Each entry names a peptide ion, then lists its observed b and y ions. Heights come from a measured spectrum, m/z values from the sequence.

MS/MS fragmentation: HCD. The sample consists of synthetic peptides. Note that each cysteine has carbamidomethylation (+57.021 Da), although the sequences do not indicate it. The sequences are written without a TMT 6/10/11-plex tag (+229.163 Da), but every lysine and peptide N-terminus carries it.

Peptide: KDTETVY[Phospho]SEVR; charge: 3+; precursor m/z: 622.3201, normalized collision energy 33
175.119 42 y1
274.187 92 y2
294.218 6 b1(2+)
351.731 100 b2(2+)
402.255 8 b3(2+)
416.684 1 y6(2+)
466.776 32 b4(2+)
467.208 2 y7(2+)
490.262 2 y4
517.300 14 b5(2+)
566.834 20 b6(2+)
688.349 11 b7(2+)
702.455 2 b2
731.865 6 b8(2+)
733.292 5 y5
796.386 32 b9(2+)
845.921 12 b10(2+)
932.545 2 b4
933.408 7 y7
1062.450 1 y8
1163.498 10 y9

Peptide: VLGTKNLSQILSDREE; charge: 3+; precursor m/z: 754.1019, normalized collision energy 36
148.060 6 y1
277.103 3 y2
329.239 77 b1
433.204 100 y3
442.323 31 b2
479.328 22 b5(2+)
499.344 10 b3
536.350 55 b6(2+)
548.231 7 y4
592.892 44 b7(2+)
600.392 9 b4
635.263 22 y5
636.408 46 b8(2+)
700.437 96 b9(2+)
756.979 61 b10(2+)
813.521 26 b11(2+)
830.957 6 y12(2+)
857.037 8 b12(2+)
861.431 17 y7
881.481 4 y13(2+)
909.992 26 y14(2+)
914.551 41 b13(2+)
966.534 51 y15(2+)
989.490 8 y8
1076.522 22 y9
1189.606 5 y10
1303.649 6 y11

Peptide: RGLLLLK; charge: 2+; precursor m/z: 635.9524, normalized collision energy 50
335.234 11 b4(2+)
358.268 3 y4(2+)
376.276 100 y1
386.271 68 b1
391.776 4 b5(2+)
443.293 21 b2
489.360 54 y2
556.377 24 b3
602.444 33 y3
669.461 35 b4
715.528 13 y4
782.545 26 b5
885.633 9 y6
895.629 14 b6

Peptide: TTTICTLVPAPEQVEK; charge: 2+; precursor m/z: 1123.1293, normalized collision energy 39
331.218 44 b1
376.276 96 y1
432.266 40 b2
505.318 82 y2
533.313 99 b3
604.387 36 y3
646.397 70 b4
732.445 23 y4
806.428 53 b5
861.488 5 y5
907.476 91 b6
958.541 99 y6
1020.560 74 b7
1029.578 16 y7
1119.628 42 b8
1126.631 100 y8
1225.699 9 y9

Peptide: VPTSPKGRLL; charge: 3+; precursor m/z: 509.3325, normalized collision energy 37
132.102 2 y1
245.186 3 y2
329.239 47 b1
456.813 5 y6(2+)
458.309 2 y4
500.329 4 y7(2+)
527.339 6 b3
534.845 8 b6(2+)
550.853 3 y8(2+)
563.355 4 b7(2+)
599.379 100 y9(2+)
614.371 5 b4
912.619 1 y6
999.651 1 y7
1100.699 1 y8
1197.752 3 y9

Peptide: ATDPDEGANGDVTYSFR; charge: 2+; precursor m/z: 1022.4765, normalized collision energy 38
175.119 17 y1
301.207 24 b1
322.187 4 y2
402.255 13 b2
409.219 5 y3
517.282 100 b3
572.283 4 y4
673.330 5 y5
729.362 20 b5
772.399 35 y6
858.404 7 b6
887.426 3 y7
915.426 4 b7
944.447 5 y8
986.463 5 b8
1058.490 3 y9
1100.506 2 b9
1129.527 2 y10
1186.549 9 y11
1272.554 6 b11
1315.591 14 y12
1527.671 24 y14

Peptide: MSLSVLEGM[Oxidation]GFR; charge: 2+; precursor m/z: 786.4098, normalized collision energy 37
175.119 56 y1
322.187 13 y2
361.211 73 b1
379.209 37 y3
448.243 65 b2
561.327 43 b3
583.266 21 y5
648.359 66 b4
747.427 100 b5
825.392 5 y7
860.511 73 b6
924.461 3 y8
989.554 65 b7
1011.493 9 y9
1046.575 32 b8
1124.577 4 y10
1193.611 4 b9
1211.609 11 y11
1397.701 3 b11

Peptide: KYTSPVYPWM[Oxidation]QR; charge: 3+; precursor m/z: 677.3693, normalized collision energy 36
175.119 21 y1
294.218 13 b1(2+)
303.178 7 y2
367.176 13 y5(2+)
375.749 15 b2(2+)
426.273 39 b3(2+)
448.708 2 y6(2+)
450.213 2 y3
469.789 65 b4(2+)
518.316 8 b5(2+)
567.850 100 b6(2+)
587.428 9 b1
649.381 83 b7(2+)
697.908 7 b8(2+)
733.345 23 y5
750.491 4 b2
790.948 4 b9(2+)
851.539 7 b3
896.408 10 y6
928.495 3 b11(2+)
995.477 3 y7
1092.530 9 y8
1134.692 15 b6
1179.562 4 y9
1280.609 2 y10
1297.756 16 b7
1443.673 2 y11

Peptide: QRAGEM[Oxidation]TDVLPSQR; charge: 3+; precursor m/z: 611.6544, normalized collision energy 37
175.119 33 y1
244.135 9 y4(2+)
257.669 6 b2(2+)
293.187 3 b3(2+)
300.677 3 y5(2+)
303.178 3 y2
321.698 1 b4(2+)
358.229 3 b1
386.219 21 b5(2+)
390.210 7 y3
459.737 4 b6(2+)
487.262 100 y4
567.774 74 b8(2+)
600.346 44 y5
617.308 41 b9(2+)
673.850 36 b10(2+)
699.415 69 y6
765.893 4 b12(2+)
771.431 4 b5
814.442 53 y7
829.922 3 b13(2+)
915.489 20 y8
1062.525 1 y9
1134.541 4 b8
1233.609 3 b9
1346.694 1 b10

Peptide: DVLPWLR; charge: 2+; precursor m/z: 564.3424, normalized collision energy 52
175.119 69 y1
288.203 8 y2
345.197 100 b1
444.266 69 b2
474.282 1 y3
557.350 44 b3
571.335 8 y4
654.402 3 b4
684.419 2 y5
783.488 6 y6

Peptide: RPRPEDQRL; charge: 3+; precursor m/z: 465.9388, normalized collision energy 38
132.102 3 y1
193.639 2 b1(2+)
288.203 1 y2
320.216 10 b3(2+)
368.743 1 b4(2+)
379.196 3 y6(2+)
386.271 5 b1
416.262 70 y3
433.264 18 b5(2+)
490.777 100 b6(2+)
505.773 8 y8(2+)
531.289 4 y4
554.807 13 b7(2+)
660.331 3 y5
757.384 11 y6

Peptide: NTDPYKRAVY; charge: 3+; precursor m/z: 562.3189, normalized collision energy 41
182.081 2 y1
344.213 9 b1
433.276 1 y5(2+)
445.261 10 b2
508.288 3 y4
560.288 100 b3
563.335 85 y7(2+)
589.335 4 b6(2+)
657.341 2 b4
671.372 2 y9(2+)
820.404 1 b5
1125.662 2 y7